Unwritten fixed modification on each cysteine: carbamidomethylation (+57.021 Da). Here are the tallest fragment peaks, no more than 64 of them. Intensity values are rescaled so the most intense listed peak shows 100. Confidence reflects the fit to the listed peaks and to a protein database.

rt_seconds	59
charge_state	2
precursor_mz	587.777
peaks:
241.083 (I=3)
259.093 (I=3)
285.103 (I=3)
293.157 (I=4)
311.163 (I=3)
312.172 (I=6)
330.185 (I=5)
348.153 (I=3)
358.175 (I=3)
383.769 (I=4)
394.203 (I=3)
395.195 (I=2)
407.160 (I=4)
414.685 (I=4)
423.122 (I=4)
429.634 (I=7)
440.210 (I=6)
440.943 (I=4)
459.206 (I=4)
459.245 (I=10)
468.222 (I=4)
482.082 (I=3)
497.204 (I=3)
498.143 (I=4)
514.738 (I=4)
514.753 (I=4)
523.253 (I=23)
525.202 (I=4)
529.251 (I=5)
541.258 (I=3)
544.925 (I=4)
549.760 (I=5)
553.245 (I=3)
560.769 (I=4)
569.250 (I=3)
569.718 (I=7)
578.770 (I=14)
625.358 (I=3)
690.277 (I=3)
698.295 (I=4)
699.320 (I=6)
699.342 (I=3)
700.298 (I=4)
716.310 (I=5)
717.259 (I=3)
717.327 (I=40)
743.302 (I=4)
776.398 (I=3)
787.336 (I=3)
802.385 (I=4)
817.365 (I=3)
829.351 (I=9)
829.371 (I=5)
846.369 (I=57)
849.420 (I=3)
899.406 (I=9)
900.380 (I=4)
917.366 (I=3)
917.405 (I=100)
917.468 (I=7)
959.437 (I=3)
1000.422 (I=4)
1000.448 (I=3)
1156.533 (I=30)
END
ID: EKAEEEFHR, probability 0.99
Molecular formula: C50H75N15O18
Intensity explained: 62%
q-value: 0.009
Observed mass: 1173.539 Da
Order not shown by the fragments: none
Peak identities:
| m/z | ion |
|---|---|
| 312.172 | y(2) +HR |
| 459.245 | y(3) +F |
| 717.327 | y(5) +EE |
| 846.369 | y(6) +E |
| 917.405 | y(7) +A |
| 459.206 | y(7)++ |
| 523.253 | y(8)++ +K |
| 716.310 | b(6) |
| 1000.422 | b(8) +FH |
| 699.320 | y(5)-H2O |
| 700.298 | y(5)-NH3 |
| 829.351 | y(6)-NH3 |
| 414.685 | y(6)-H2O++ |
| 900.380 | y(7)-NH3 |
| 514.738 | y(8)-NH3++ |
| 440.210 | b(4)-H2O |
| 569.250 | b(5)-H2O |
| 698.295 | b(6)-H2O |
| 578.770 | prec-H2O++ |
| 259.093 | int. EE |

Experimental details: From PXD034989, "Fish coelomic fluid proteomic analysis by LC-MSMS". The study characterises the proteome of rainbow trout coelomic fluid and looks for proteins that explain why salmonid eggs stay viable after ovulation. Coelomic fluid from three salmonid species was compared with ovarian fluid from non-salmonid fishes. Rainbow trout coelomic fluid was also fractionated by gel filtration and anion exchange, and the fractions that preserved egg viability were analysed. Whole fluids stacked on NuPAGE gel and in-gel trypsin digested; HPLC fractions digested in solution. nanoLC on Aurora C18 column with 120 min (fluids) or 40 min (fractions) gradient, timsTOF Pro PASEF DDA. Digestion enzyme: trypsin. Note that the instrument was timsTOF Pro.